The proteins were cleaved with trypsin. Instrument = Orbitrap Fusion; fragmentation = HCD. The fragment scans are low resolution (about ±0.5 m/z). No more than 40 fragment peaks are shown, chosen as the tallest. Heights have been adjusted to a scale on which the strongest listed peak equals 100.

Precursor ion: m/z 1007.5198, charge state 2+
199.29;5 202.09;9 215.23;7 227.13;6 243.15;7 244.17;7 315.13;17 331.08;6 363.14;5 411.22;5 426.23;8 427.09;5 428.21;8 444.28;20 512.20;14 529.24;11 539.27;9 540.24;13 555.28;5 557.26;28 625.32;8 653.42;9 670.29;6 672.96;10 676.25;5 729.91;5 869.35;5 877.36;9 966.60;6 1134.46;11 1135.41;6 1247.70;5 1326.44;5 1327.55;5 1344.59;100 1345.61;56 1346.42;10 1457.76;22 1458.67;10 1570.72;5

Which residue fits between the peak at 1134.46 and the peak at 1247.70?
The spacing comes out at 113.24. That corresponds to leucine or isoleucine (L/I), residue mass 113.08.

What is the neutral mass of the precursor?
A neutral mass of 2013.025 Da follows from (m/z − 1.00728) × 2.

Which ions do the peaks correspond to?
y3 +SEK at 363.14 | y6 +AEL at 676.25 | y8 +SN at 877.36 | y10 +QE at 1134.46 | y11 +L at 1247.70 | y12 +P at 1344.59 | y12^2 at 672.96 | y13 +L at 1457.76 | y14 +I at 1570.72 | b2 +LE at 243.15 | b4 +SN at 444.28 | b5 +I at 557.26 | b6 +L at 670.29 | y12-NH3 at 1327.55 | b4-H2O at 426.23 | b5-H2O at 539.27 | b5-NH3 at 540.24 | b6-NH3 at 653.42 | a2 at 215.23 | a5 at 529.24 | y10 M+1 at 1135.41 | y12 M+1 at 1345.61 | y13 M+1 at 1458.67

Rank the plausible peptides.
LESNILPLQESNAELSEK (near certain)

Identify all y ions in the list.
y3, y6, y8, y10, y11, y12, y13 and y14.

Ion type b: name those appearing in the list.
b2, b4, b5 and b6.